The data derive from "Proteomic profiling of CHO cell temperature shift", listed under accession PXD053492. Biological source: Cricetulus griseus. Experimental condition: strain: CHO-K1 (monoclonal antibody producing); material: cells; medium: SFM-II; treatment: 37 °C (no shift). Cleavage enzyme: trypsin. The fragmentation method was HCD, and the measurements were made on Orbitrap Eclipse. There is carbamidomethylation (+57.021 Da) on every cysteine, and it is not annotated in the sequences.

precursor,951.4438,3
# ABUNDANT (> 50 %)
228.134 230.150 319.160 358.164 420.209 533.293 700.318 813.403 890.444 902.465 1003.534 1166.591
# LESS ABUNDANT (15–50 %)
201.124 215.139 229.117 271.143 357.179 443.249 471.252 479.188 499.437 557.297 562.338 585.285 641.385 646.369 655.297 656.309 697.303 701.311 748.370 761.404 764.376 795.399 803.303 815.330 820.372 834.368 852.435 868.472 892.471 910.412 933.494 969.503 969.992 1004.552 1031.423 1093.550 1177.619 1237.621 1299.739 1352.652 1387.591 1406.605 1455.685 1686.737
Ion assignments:
mz,ion
319.160,y3 +KGD
420.209,y4 +T
533.293,y5 +I
646.369,y6 +L
761.404,y7 +D
890.444,y8 +E
1003.534,y9 +I
1166.591,y10 +Y
1237.621,y11 +A
1352.652,y12 +D
228.134,b2 +VQ
357.179,b3 +E
585.285,b5 +DI
700.318,b6 +D
813.403,b7 +I
1387.591,b12
1686.737,b15 +LDA
795.399,b7-18
910.412,b8-17
557.297,a5
201.124,int DI-28
215.139,int IT
229.117,int DI
230.150,int TK
358.164,int EDI
443.249,int DLIT
Best candidate: VQEDIDINTDDELDAYIEDLITKGD (0.99)
Molecular formula: C121H190N28O51
Precursor error: -1.4 ppm
Explained intensity: 59%
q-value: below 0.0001
Measured neutral mass: 2851.310 Da
Residues whose order the peaks leave open: V1-Q2, D4-I5, N8-E12, K23-D25